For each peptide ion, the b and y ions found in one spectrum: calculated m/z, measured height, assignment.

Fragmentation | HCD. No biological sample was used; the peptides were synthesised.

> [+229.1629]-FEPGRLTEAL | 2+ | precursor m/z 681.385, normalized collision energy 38
[132.102:13] y1, [203.139:18] y2, [332.182:2] y3, [377.239:36] b1, [408.732:32] b5++,
[433.229:1] y4, [465.274:3] b6++, [506.281:100] b2, [515.798:7] b7++, [580.319:54] b8++,
[603.334:5] b3, [615.838:21] b9++, [660.355:12] b4, [702.414:2] y6, [759.436:3] y7,
[856.489:82] y8, [985.531:17] y9, [1159.631:3] b8

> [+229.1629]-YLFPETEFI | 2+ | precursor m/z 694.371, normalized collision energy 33
[132.102:6] y1, [279.170:33] y2, [393.234:8] b1, [506.318:23] b2, [653.386:100] b3,
[735.356:2] y6, [879.481:28] b5, [980.529:12] b6, [1109.572:42] b7, [1256.640:2] b8

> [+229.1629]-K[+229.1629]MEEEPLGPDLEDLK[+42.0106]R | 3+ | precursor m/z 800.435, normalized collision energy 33
[175.119:16] y1, [294.218:2] b1++, [345.224:2] y2, [359.738:4] b2++, [424.259:21] b3++,
[458.309:33] y3, [488.781:32] b4++, [514.275:13] y8++, [542.785:6] y9++, [553.302:100] b5++,
[573.336:14] y4, [587.428:4] b1, [601.828:71] b6++, [647.854:20] y11++, [658.370:59] b7++,
[686.881:42] b8++, [702.378:14] y5, [712.375:3] y12++, [792.921:34] b10++, [815.462:33] y6,
[847.511:4] b3, [849.463:6] b11++, [913.984:7] b12++, [930.489:9] y7, [971.498:22] b13++,
[976.554:11] b4, [1027.542:30] y8, [1028.040:3] b14++, [1084.563:46] y9, [1105.596:22] b5,
[1113.092:5] b15++, [1197.647:10] y10, [1294.700:26] y11, [1315.733:4] b7, [1372.755:6] b8,
[1423.743:5] y12, [1552.785:3] y13

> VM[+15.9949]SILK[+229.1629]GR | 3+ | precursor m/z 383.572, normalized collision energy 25
[175.119:3] y1, [232.140:1] y2, [247.111:4] b2, [295.203:3] y3++, [351.745:9] y4++,
[408.287:8] y5++, [451.803:100] y6++, [525.321:41] y7++

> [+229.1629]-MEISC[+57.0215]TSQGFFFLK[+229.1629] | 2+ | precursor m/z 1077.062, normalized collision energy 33
[361.211:38] b1, [376.276:100] y1, [489.360:47] y2, [490.253:91] b2, [603.337:51] b3,
[636.428:48] y3, [690.369:28] b4, [783.497:33] y4, [850.400:21] b5, [930.565:11] y5,
[951.448:23] b6, [987.586:33] y6, [1038.480:13] b7, [1115.645:10] y7, [1166.538:17] b8,
[1202.677:18] y8, [1223.560:12] b9, [1303.725:11] y9, [1370.628:11] b10, [1463.755:9] y10,
[1517.697:12] b11, [1550.787:16] y11, [1663.872:4] y12, [1664.765:10] b12, [1777.849:3] b13

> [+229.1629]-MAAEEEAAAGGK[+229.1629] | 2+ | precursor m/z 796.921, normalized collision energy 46
[361.211:100] b1, [376.276:17] y1, [432.248:80] b2, [433.297:12] y2, [490.319:29] y3,
[503.285:48] b3, [561.356:22] y4, [632.328:43] b4, [703.430:11] y6, [761.370:37] b5,
[832.473:3] y7, [890.413:39] b6, [961.450:19] b7, [1032.487:7] b8, [1103.524:1] b9

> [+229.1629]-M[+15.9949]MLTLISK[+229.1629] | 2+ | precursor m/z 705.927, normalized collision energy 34
[376.276:44] y1, [377.206:44] b1, [463.308:100] y2, [508.246:22] b2, [576.392:56] y3,
[621.330:22] b3, [689.476:44] y4, [722.378:22] b4, [790.524:56] y5, [835.462:11] b5,
[903.608:22] y6, [1034.648:22] y7

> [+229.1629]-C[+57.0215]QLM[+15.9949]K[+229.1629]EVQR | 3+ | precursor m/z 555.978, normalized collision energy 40
[175.119:100] y1, [303.178:9] y2, [390.201:37] b1, [402.246:36] y3, [444.777:15] y5++,
[518.259:58] b2, [531.289:10] y4, [568.322:5] b5++, [631.344:26] b3, [632.843:12] b6++,
[682.378:4] b7++, [746.407:4] b8++, [888.546:4] y5

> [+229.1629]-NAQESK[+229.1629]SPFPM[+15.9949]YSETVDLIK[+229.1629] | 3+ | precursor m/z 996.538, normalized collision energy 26
[344.213:8] b1, [376.276:38] y1, [415.250:8] b2, [489.360:17] y2, [543.309:7] b3,
[558.824:10] b6++, [602.340:26] b7++, [602.444:32] y3, [672.351:10] b4, [717.471:20] y4,
[724.401:100] b9++, [770.910:45] y11++, [816.539:8] y5, [846.445:13] b11++, [892.971:10] y13++,
[917.587:14] y6, [927.977:19] b12++, [971.493:12] b13++, [1036.014:13] b14++, [1046.630:8] y7,
[1086.538:10] b15++, [1116.641:5] b6, [1133.661:9] y8, [1136.072:12] b16++, [1193.585:33] b17++,
[1250.128:10] b18++, [1296.725:6] y9, [1306.670:10] b19++, [1447.795:10] b9, [1540.813:11] y11